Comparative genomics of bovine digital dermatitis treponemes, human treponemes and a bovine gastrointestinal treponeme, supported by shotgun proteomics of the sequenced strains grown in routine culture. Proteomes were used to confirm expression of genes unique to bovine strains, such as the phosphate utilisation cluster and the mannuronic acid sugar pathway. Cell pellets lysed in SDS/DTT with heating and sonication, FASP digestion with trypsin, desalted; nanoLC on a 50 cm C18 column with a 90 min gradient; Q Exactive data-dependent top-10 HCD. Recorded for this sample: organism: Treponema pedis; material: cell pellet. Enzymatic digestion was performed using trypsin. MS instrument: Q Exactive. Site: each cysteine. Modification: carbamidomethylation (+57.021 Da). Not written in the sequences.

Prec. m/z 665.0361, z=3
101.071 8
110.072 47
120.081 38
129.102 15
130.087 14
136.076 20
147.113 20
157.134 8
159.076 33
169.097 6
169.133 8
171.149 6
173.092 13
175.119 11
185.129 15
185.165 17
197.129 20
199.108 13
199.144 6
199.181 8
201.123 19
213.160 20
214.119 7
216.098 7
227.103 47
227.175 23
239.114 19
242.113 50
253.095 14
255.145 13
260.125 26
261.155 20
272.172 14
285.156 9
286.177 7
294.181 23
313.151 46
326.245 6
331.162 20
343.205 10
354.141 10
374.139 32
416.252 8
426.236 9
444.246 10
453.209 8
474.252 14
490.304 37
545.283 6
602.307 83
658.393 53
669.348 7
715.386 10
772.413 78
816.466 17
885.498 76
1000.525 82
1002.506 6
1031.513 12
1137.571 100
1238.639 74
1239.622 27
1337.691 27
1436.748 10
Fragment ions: 110.072: imm. H, 157.134: internal AI-CO, 159.076: b2, 169.097: internal AP, 171.149: internal VV-CO, 173.092: internal TA, 175.119: y1, 185.129: internal AI, 185.165: internal IV-CO, 199.144: internal VV, 199.181: internal II-CO, 201.123: internal VT, 213.160: internal IV, 227.175: internal II, 239.114: internal TH, 242.113: b3-H2O, 253.095: internal HD, 255.145: y2-NH3, 260.125: b3, 272.172: y2, 286.177: internal TAI, 313.151: b4-H2O, 326.245: internal IIV, 331.162: b4, 343.205: y3, 354.141: internal THD, 416.252: a5, 426.236: b5-H2O, 444.246: b5, 453.209: internal VTHD, 474.252: y4, 545.283: y5, 602.307: y6, 669.348: y13++, 715.386: y7, 772.413: y8, 885.498: y9, 1000.525: y10, 1137.571: y11, 1238.639: y12, 1337.691: y13, 1436.748: y14
Top candidate: TGTAIIVVTHDLGIGAMAPR
Probability: 99%
Modifications: none
Precursor error: +1.9 ppm
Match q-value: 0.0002
Source protein: Phosphonate-transporting ATPase (TPE_0414, S5ZS69)
Protein positions: 194-213
Observed mass: 1992.086 Da
Order taken from the database: T1-G2